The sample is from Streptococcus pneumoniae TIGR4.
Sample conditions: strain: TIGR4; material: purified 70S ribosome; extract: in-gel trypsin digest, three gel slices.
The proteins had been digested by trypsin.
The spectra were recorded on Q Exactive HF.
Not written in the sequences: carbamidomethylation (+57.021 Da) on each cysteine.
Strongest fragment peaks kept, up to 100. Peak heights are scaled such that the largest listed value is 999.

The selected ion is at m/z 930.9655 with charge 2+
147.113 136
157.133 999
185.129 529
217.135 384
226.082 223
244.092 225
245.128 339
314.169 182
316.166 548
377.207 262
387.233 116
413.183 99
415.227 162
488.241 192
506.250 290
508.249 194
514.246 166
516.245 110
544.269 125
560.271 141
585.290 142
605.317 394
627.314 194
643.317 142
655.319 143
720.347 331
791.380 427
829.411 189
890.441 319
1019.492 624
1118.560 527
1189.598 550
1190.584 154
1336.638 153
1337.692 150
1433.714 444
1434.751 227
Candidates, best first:
#1 AIENPFAVEVADVETEK 99%
PTMs: none | Formula: C82H129N19O30 | Theoretical neutral mass: 1859.9153 Da | Matched intensity: 81% | Cleavages seen: 14 of 16 | From protein: Phosphoglucomutase (pgm, A0A0H2UQR8) | Residues: 177-193 | Protein's organism: Streptococcus pneumoniae | Order taken from the database: A1-I2, T15-E16
Peak identities: y1 = 147.113, y3 = 377.207, y4 = 506.250, y5 = 605.317, y6 = 720.347, y7 = 791.380, y8 = 890.441, y9 = 1019.492, y10 = 1118.560, y11 = 1189.598, y12 = 1336.638, y13 = 1433.714, b2 = 185.129, b3 = 314.169, y4-H2O = 488.241, b5-NH3 = 508.249, b6-NH3 = 655.319, b13-H2O = 1337.692, a2 = 157.133, internal PF-CO = 217.135, internal EN-H2O = 226.082, internal EN = 244.092, internal PF = 245.128, internal PFA = 316.166